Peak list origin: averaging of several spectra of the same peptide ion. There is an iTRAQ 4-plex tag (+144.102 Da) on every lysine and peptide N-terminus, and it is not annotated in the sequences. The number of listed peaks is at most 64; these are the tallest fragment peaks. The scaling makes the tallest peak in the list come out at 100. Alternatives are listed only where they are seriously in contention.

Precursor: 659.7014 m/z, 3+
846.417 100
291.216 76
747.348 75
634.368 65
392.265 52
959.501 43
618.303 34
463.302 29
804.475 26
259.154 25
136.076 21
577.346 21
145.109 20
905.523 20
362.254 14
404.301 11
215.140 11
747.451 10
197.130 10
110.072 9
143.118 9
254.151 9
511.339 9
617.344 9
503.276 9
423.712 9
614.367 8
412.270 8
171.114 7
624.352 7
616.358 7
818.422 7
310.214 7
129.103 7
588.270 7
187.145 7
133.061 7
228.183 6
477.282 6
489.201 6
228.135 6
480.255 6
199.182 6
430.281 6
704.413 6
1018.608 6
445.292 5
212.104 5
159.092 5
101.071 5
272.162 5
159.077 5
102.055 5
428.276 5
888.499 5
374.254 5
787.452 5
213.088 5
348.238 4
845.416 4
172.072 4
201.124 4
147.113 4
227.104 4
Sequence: NPFDEVIITGLGNATK
How sure: high
Next best: -
Modified residues: only the fixed ones | Formula: C83[13C]6H145N21[15N]2O27 | Monoisotopic mass: 1976.0822 Da | From protein: Endonuclease ALBA3 (ALBA3, Q8IJX8) | Location: 42-57 | Stretches of unproven order: P2-F3
Marked peaks:
imm. E 102.055
int GL-CO 143.118
cleaved tag 145.109
int TG 159.077
int GL 171.114
int GN 172.072
int IT-CO 187.145
int IT-H2O 197.130
int IT 215.140
int GLG 228.135
int ITG-H2O 254.151
b1 259.154
int ITG 272.162
y1 291.216
y2-H2O 374.254
y2 392.265
y3-H2O 445.292
y3 463.302
int PFDE 489.201
b3 503.276
y4 577.346
int PFDEV 588.270
y5-H2O 616.358
y5-NH3 617.344
b4 618.303
y5 634.368
b5 747.348
y6 747.451
y7-NH3 787.452
y7 804.475
a6 818.422
b6 846.417
y8-NH3 888.499
y8 905.523
b7 959.501
y9 1018.608

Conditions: Taxonomy: Plasmodium falciparum. The spectra were recorded with HCD fragmentation.